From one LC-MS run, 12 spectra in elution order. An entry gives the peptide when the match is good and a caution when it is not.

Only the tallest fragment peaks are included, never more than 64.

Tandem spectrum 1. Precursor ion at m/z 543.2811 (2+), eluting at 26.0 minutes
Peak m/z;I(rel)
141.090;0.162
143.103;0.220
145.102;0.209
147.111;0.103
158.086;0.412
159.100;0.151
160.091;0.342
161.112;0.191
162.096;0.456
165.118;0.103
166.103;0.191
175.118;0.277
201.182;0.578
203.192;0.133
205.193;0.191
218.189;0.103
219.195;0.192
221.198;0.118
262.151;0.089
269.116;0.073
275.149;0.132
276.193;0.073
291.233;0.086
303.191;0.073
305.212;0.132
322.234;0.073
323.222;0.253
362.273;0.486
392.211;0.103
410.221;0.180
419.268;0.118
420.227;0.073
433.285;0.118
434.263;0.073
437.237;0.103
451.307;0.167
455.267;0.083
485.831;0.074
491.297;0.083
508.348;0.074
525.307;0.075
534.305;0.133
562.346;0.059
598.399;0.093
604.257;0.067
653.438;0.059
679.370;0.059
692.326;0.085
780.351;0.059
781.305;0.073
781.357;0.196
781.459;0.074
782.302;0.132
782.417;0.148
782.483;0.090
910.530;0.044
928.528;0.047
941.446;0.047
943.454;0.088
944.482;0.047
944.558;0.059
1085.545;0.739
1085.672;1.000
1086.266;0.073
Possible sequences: unknown

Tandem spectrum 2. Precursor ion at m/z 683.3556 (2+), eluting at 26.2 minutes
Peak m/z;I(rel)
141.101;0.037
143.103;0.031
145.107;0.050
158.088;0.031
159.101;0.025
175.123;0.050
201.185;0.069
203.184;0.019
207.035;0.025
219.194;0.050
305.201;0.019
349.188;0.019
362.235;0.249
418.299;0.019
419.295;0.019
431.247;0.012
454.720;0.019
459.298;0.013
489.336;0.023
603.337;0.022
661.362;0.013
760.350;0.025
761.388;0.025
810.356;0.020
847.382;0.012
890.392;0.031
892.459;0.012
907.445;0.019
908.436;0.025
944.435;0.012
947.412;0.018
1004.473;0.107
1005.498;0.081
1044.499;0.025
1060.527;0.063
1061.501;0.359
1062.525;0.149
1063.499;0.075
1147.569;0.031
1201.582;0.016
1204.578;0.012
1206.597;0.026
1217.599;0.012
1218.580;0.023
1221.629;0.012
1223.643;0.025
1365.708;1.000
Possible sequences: unidentified

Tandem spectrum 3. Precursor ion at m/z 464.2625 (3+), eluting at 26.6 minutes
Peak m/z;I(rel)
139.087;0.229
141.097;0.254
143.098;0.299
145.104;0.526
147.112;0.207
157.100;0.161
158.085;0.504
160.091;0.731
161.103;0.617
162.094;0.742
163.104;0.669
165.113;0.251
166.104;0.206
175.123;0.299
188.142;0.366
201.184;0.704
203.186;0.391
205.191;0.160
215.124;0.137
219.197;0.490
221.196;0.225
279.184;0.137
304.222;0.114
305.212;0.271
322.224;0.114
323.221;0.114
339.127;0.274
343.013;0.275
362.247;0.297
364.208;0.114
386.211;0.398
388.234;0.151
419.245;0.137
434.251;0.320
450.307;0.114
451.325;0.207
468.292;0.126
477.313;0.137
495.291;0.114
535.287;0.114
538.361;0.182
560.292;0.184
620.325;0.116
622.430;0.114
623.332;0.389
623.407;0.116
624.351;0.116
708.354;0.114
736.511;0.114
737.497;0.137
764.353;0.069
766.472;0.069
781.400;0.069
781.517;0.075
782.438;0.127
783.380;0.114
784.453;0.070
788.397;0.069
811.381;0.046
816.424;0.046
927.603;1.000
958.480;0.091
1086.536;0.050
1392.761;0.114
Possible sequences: unassigned

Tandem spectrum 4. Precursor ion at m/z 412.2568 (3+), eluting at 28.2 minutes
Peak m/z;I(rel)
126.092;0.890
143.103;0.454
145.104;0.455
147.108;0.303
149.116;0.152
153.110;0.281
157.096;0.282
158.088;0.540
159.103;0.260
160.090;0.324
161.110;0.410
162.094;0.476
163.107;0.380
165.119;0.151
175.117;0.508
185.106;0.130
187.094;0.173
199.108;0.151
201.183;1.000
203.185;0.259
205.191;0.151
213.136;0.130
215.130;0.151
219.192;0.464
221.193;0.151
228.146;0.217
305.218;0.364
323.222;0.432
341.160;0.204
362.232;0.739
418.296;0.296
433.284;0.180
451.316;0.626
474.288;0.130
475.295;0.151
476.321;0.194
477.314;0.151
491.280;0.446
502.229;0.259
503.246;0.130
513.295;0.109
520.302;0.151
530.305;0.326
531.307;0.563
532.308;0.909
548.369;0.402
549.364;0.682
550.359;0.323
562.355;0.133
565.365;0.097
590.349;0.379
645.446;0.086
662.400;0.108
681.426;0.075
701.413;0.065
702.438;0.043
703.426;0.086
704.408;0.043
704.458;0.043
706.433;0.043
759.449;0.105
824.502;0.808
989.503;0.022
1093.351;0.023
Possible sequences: no peptide assigned

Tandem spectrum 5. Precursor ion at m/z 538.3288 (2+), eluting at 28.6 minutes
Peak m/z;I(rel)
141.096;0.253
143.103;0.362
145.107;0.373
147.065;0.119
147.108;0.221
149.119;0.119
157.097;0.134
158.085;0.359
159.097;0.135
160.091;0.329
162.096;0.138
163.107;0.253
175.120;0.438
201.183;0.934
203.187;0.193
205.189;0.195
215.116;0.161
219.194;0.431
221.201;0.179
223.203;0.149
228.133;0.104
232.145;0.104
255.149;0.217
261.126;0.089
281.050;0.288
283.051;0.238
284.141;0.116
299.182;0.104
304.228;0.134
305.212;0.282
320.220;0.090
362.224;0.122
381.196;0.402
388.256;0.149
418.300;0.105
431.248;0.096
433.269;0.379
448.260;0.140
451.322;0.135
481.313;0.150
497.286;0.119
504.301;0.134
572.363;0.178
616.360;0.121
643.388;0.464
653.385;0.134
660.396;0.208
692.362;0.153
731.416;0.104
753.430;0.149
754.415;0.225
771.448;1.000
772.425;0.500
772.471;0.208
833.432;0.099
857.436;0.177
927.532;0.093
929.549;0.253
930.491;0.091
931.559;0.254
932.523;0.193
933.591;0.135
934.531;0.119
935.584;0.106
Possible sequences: {"(+304.21)-QAGVAIGR": 0.65}
Peak labels:
643.388 → y7+
175.120 → y1+
433.269 → b1+
305.212 → intact tag
660.396 → b4+
215.116 → y2-NH3+
504.301 → b2+
232.145 → y2+

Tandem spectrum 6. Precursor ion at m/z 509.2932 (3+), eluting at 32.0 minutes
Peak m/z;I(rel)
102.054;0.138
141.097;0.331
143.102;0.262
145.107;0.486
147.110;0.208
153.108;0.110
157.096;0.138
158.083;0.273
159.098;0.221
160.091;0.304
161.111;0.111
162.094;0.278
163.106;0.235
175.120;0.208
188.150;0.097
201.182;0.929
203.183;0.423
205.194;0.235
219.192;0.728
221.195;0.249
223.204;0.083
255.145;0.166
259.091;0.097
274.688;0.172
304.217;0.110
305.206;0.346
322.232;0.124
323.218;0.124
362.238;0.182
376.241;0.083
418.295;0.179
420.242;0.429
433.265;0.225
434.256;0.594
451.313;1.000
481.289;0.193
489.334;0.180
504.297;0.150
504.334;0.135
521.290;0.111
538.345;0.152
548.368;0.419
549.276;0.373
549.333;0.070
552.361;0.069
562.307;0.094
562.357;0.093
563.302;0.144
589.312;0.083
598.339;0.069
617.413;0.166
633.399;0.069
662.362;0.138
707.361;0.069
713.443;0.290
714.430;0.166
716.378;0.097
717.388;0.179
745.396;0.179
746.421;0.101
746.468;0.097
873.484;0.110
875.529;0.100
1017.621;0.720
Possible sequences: unidentified

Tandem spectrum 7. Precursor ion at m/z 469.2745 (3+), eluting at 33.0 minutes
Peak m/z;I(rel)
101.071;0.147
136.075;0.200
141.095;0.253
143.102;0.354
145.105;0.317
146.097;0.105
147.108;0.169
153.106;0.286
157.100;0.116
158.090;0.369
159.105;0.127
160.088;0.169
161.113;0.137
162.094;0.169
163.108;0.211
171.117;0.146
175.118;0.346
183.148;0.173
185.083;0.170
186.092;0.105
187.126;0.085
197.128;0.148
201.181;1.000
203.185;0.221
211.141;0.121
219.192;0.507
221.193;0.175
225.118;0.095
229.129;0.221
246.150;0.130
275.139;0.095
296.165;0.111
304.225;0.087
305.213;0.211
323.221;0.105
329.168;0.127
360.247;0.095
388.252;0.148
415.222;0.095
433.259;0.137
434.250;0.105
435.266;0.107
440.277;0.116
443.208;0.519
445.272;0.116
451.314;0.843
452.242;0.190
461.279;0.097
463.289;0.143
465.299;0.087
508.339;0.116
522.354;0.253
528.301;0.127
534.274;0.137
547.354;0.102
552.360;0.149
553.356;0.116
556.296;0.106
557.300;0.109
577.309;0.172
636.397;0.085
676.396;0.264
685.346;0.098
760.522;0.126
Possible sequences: no reliable match

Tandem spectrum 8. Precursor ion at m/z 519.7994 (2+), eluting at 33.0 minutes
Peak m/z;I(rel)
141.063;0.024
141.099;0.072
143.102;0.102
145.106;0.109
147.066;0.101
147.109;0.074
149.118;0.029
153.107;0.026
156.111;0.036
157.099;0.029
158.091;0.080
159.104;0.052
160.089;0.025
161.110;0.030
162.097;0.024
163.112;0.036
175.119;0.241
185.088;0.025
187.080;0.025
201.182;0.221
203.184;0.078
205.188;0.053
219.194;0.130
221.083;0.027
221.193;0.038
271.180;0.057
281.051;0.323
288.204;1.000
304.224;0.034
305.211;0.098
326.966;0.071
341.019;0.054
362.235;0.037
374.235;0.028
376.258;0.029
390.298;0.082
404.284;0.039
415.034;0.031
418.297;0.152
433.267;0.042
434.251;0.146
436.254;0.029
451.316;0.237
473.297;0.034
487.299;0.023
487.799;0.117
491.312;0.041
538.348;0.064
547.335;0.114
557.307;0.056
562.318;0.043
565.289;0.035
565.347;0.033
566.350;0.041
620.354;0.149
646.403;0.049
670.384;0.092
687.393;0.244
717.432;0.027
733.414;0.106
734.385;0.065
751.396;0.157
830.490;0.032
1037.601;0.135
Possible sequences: no confident match

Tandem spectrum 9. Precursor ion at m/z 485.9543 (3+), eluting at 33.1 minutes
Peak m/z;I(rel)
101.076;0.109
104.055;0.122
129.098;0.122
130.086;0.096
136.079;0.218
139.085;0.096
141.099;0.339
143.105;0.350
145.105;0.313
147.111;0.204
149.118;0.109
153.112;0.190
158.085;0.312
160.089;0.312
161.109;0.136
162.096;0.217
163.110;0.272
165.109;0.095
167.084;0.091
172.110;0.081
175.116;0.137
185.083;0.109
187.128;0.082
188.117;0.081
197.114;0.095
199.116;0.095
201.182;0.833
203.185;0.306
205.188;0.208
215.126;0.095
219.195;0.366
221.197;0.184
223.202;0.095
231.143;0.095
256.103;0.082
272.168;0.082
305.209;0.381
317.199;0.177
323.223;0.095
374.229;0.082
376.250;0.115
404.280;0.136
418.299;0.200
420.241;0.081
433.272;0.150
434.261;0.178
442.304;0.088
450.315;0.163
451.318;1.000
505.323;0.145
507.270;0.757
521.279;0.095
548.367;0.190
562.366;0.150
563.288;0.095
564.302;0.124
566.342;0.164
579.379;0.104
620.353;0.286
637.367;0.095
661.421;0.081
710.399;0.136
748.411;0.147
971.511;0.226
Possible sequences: unassigned

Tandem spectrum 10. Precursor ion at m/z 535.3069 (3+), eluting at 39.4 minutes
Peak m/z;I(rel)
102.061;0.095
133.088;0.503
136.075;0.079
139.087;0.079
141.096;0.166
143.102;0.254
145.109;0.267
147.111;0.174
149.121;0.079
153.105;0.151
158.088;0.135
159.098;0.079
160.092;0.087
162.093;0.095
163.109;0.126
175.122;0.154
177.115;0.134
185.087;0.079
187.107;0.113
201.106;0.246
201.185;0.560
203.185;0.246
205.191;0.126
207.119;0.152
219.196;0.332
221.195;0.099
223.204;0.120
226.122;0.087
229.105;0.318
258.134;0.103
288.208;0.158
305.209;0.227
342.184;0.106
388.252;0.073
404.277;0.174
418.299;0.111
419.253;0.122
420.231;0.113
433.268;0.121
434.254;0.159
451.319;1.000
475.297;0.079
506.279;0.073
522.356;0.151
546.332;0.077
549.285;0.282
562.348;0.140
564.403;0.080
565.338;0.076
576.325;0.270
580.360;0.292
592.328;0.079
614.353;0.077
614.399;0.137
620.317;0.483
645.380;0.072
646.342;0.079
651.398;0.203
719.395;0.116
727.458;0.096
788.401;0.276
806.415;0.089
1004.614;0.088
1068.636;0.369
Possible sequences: {"(+304.21)-GM(+15.99)PLPHAEK(+304.21)": 0.50}
Peak labels:
451.319 → y1+
580.360 → y2+
651.398 → y3+
434.254 → y5-H2O++
562.348 → y2-H2O+
719.395 → b4+

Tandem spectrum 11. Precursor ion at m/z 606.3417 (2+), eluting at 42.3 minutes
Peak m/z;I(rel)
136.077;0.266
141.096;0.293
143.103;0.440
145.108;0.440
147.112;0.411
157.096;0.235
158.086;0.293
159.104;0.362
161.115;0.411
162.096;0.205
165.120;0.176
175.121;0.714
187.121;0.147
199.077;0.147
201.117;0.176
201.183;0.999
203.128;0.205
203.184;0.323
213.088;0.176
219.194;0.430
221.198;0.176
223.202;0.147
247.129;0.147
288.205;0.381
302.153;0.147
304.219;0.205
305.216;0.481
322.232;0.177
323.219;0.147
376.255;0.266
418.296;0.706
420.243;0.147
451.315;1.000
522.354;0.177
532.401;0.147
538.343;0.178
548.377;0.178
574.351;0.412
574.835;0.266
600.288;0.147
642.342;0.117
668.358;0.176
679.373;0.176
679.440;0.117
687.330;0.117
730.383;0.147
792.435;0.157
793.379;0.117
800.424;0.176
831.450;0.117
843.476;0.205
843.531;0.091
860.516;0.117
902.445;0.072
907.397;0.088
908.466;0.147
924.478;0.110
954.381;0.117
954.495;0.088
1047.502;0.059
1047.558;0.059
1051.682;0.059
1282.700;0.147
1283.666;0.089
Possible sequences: not identified

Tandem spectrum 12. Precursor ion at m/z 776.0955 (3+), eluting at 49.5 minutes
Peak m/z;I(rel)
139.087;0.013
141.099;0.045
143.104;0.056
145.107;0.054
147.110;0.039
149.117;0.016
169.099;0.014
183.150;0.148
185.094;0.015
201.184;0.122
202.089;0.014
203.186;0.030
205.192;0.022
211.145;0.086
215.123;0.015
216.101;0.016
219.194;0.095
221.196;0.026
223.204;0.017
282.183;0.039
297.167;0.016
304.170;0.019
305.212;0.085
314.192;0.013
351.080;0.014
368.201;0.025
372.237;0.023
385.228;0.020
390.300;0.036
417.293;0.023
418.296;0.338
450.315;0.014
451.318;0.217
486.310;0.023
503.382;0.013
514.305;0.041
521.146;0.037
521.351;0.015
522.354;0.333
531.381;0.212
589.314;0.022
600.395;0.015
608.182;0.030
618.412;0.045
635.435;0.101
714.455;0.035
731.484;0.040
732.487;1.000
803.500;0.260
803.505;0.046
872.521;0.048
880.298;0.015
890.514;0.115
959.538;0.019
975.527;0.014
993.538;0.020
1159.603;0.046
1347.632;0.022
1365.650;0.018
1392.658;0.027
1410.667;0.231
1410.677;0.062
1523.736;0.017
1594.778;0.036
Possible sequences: no peptide assigned

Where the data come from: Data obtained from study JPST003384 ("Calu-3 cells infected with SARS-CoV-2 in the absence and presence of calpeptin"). Source organism: Homo sapiens. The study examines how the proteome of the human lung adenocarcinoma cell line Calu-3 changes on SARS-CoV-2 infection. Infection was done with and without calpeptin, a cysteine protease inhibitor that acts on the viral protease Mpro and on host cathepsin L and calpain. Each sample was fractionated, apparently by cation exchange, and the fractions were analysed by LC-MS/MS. Conditions of this sample: strain: Calu-3; material: cells. Protease used: trypsin. The spectra were recorded on TripleTOF 5600.